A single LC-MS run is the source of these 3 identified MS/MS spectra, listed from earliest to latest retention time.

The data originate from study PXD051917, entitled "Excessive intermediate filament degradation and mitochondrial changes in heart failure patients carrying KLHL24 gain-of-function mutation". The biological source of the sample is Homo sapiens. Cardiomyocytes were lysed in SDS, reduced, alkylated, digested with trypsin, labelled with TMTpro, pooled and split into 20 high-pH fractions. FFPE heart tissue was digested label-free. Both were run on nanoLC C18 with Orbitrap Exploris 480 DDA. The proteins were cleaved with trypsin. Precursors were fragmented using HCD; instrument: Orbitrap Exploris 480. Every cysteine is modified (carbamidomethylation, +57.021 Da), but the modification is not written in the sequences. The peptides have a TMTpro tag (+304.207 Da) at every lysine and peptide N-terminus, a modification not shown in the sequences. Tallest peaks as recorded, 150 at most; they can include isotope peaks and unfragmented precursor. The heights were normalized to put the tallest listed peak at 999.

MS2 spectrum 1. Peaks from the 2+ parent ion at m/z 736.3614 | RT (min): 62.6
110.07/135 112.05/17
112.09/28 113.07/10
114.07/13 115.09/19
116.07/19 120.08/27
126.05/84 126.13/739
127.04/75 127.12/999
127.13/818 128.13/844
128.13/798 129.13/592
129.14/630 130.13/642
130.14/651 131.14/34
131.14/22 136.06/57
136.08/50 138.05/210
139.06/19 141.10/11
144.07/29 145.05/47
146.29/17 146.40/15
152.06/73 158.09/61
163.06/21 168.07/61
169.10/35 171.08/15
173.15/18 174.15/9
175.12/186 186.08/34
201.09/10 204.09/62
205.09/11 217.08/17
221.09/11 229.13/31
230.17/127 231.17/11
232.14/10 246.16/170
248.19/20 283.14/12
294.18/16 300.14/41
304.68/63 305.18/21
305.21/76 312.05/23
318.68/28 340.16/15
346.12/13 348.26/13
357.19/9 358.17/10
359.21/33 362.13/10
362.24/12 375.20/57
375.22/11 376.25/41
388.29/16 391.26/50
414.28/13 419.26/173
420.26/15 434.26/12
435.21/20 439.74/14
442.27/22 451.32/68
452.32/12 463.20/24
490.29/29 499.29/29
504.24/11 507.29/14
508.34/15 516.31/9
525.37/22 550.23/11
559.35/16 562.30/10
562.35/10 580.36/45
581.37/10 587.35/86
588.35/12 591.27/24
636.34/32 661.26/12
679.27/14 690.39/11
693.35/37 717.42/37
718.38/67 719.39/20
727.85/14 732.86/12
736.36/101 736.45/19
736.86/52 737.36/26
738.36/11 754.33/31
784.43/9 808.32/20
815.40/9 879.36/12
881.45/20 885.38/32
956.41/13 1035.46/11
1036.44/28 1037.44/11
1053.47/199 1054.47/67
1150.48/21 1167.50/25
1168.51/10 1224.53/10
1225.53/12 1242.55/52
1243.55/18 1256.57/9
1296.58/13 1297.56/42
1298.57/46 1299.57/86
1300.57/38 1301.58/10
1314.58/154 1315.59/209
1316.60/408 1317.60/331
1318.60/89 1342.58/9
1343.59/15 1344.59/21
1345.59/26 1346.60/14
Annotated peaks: y1 at 175.12 | y2 at 246.16 | y3 at 375.20 | y4 at 504.24 | y5 at 591.27 | y6 at 754.33 | y7 at 885.38 | y8 at 956.41 | y9 at 1053.47 | b1 at 419.26 | b2 at 516.31 | b3 at 587.35 | b4 at 718.38 | b5 at 881.45 | y1-NH3 at 158.09 | y2-NH3 at 229.13 | y3-H2O at 357.19 | y3-NH3 at 358.17 | y9-H2O at 1035.46 | y9-NH3 at 1036.44 | a1 at 391.26 | a3 at 559.35 | a4 at 690.39 | p-NH3 2+ at 727.85 | p 2+ at 736.36 | PAM internal at 300.14 | SEE internal at 346.12 | PAMY internal at 463.20 | PAMYS internal at 550.23 | PAMYSE internal at 679.27 | imm R-NH3 at 112.09 | imm Y at 136.08 | whole tag at 305.21 | tag reporter at 126.13 | tag reporter at 127.12 | tag reporter at 127.13 | tag reporter at 128.13 | tag reporter at 128.13 | tag reporter at 129.13 | tag reporter at 129.14 | tag reporter at 130.13 | tag reporter at 130.14 | tag reporter at 131.14 | tag reporter at 131.14 | b1 isotope at 420.26 | b3 isotope at 588.35 | b4 isotope at 719.39 | p 2+ isotope at 736.86 | p 2+ 2nd isotope at 737.36 | y9-NH3 isotope at 1037.44 | y9 isotope at 1054.47
Assignment: NPAMYSEEAR
Conf.: 99%
Protein match: E3 ubiquitin-protein ligase XIAP (XIAP, P98170) | Residues the ladder does not order: none

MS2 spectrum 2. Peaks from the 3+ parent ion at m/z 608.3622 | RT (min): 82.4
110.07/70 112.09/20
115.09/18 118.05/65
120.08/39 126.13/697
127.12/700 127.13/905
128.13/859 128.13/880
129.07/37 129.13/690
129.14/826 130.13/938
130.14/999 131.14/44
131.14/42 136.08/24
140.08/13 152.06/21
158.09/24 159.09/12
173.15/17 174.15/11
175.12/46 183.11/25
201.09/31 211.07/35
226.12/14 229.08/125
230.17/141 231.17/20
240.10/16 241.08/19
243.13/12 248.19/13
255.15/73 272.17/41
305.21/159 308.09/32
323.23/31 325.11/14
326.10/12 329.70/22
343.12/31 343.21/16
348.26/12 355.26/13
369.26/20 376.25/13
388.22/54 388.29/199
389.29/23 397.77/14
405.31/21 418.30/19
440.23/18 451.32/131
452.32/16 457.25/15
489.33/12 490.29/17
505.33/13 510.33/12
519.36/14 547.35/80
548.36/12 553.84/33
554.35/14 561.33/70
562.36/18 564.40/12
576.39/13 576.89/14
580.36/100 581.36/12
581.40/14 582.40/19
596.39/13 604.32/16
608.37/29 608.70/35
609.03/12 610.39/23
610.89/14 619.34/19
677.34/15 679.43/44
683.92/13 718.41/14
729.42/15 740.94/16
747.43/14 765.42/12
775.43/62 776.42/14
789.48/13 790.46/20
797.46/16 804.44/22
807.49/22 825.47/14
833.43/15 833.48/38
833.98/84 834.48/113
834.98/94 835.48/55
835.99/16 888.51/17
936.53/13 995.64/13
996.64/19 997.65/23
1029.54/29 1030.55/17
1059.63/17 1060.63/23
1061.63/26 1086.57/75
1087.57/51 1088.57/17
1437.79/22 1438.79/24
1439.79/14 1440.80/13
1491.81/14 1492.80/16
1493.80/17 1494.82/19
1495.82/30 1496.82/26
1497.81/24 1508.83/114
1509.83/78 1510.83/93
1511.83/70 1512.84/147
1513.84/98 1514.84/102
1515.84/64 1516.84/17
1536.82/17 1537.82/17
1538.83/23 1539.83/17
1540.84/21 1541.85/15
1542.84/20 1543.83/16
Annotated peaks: y1 at 175.12 | y2 at 272.17 | y3 at 343.21 | y4 at 457.25 | y5 at 604.32 | y7 at 804.44 | y9 at 1029.54 | y10 at 1086.57 | b1 2+ at 369.26 | b2 2+ at 397.77 | b4 2+ at 510.33 | b5 2+ at 553.84 | b6 2+ at 610.39 | b7 2+ at 683.92 | b8 2+ at 740.94 | y1-NH3 at 158.09 | y2-NH3 at 255.15 | y4-NH3 at 440.23 | imm R-NH3 at 112.09 | imm F at 120.08 | whole tag at 305.21 | tag reporter at 126.13 | tag reporter at 127.12 | tag reporter at 127.13 | tag reporter at 128.13 | tag reporter at 128.13 | tag reporter at 129.13 | tag reporter at 129.14 | tag reporter at 130.13 | tag reporter at 130.14 | tag reporter at 131.14 | tag reporter at 131.14 | b5 2+ isotope at 554.35 | b6 2+ isotope at 610.89 | y9 isotope at 1030.55 | y10 isotope at 1087.57 | y10 2nd isotope at 1088.57
Assignment: KGPQSLFNAPR
Conf.: 90%
Protein match: 28S rRNA (cytosine(4447)-C(5))-methyltransferase (NOP2, P46087) | Residues the ladder does not order: P3-Q4

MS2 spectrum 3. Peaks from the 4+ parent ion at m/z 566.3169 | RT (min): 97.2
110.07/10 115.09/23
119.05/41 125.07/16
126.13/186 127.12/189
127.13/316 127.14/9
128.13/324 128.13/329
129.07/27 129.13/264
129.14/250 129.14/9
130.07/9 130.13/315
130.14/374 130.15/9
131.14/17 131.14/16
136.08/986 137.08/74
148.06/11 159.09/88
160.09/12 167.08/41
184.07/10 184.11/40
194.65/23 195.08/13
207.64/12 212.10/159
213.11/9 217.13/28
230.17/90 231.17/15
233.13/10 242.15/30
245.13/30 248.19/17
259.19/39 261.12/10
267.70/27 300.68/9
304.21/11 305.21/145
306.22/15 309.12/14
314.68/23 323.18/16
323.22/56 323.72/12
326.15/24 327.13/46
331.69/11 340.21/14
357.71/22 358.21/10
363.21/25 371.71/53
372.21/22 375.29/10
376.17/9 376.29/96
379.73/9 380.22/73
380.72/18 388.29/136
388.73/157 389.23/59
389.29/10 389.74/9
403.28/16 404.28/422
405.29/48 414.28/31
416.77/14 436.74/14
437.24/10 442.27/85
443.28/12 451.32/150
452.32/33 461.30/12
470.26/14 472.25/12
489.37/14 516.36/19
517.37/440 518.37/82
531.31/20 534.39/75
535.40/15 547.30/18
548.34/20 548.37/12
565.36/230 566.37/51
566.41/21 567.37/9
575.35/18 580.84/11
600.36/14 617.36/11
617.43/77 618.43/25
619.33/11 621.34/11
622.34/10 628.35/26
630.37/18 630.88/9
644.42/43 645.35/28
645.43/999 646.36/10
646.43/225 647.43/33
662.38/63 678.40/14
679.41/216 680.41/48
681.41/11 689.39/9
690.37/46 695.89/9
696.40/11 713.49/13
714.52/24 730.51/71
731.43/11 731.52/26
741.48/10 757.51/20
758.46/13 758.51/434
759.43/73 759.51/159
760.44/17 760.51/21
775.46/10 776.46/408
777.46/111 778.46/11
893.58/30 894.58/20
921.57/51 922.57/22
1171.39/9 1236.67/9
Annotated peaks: y1 at 451.32 | y2 at 548.37 | y5 2+ at 416.77 | y7 2+ at 531.31 | y8 2+ at 580.84 | y9 2+ at 630.37 | y10 2+ at 695.89 | b1 at 442.27 | b2 at 628.35 | b2 2+ at 314.68 | b3 2+ at 363.21 | b4 2+ at 436.74 | a1 at 414.28 | a2 at 600.36 | imm H at 110.07 | imm W at 159.09 | whole tag at 305.21 | tag reporter at 126.13 | tag reporter at 127.12 | tag reporter at 127.13 | tag reporter at 127.14 | tag reporter at 128.13 | tag reporter at 128.13 | tag reporter at 129.13 | tag reporter at 129.14 | tag reporter at 129.14 | tag reporter at 130.13 | tag reporter at 130.14 | tag reporter at 130.15 | tag reporter at 131.14 | tag reporter at 131.14 | imm W isotope at 160.09 | whole tag isotope at 306.22 | b4 2+ isotope at 437.24 | b1 isotope at 443.28 | y1 isotope at 452.32 | y9 2+ isotope at 630.88 | y10 2+ isotope at 696.40
Assignment: HWPFMVVNDAGRPK
Conf.: 90%
Protein match: Heat shock cognate 71 kDa protein (HSPA8, P11142) | Residues the ladder does not order: N8-D9, A10-R12
Another precursor seems to contribute: VLQLYPNNK (3+, m/z 566.35): b2 at 517.37 | y2 at 565.36 | b3 at 645.43 | y3 at 679.41 | b4 at 758.51 | y4 at 776.46 | b5 at 921.57